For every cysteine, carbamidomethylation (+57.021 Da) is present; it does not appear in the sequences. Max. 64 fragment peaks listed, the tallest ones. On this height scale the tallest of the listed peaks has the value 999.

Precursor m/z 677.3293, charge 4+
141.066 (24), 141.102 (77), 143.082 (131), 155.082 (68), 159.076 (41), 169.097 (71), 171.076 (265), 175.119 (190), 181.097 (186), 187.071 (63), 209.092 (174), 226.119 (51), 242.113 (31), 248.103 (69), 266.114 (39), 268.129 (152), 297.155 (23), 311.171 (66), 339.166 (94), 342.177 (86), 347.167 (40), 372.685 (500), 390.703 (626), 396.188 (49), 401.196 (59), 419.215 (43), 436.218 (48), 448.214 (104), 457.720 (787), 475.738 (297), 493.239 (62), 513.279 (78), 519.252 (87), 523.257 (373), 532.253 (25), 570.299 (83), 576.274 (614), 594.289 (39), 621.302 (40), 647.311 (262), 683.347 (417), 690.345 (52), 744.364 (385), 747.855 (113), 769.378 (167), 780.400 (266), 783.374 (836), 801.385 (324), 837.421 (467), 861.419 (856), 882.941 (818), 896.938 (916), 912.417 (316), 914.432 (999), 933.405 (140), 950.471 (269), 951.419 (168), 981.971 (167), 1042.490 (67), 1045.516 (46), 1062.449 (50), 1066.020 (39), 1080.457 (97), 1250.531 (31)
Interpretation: GEIGNP(+15.99)GRDGARGAP(+15.99)GAVGAP(+15.99)GPAGATGDR
Confidence: 65%
Observed mass: 2705.288 Da
Interpreted peaks: internal-PA-CO 141.102 | internal-P(+15.99)G-CO 143.082 | internal-GP 155.082 | a2 159.076 | internal-PA 169.097 | internal-P(+15.99)G 171.076 | y1 175.119 | b2 187.071 | internal-GPA 226.119 | internal-GAP(+15.99) 242.113 | internal-P(+15.99)GP 268.129 | internal-PAGA 297.155 | b4-H2O 339.166 | y3 347.167 | y8 2+ 372.685 | internal-P(+15.99)GPAG 396.188 | y9 2+ 401.196 | y4 448.214 | y10 2+ 457.720 | y11 2+ 493.239 | y5 519.252 | y6 576.274 | y7 647.311 | y8 744.364 | b16 2+ 747.855 | b17 2+ 783.374 | y9 801.385 | b19 2+ 861.419 | b20 2+ 896.938 | b9 912.417 | y10 914.432 | b22 2+ 981.971 | y12 1042.490 | b24 2+ 1066.020

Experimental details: Source organism: Homo sapiens. Sample conditions: material: dental calculus; extract: demineralized, SP3 protein extraction. The proteins underwent trypsin digestion. Mass spectrometer: Q Exactive.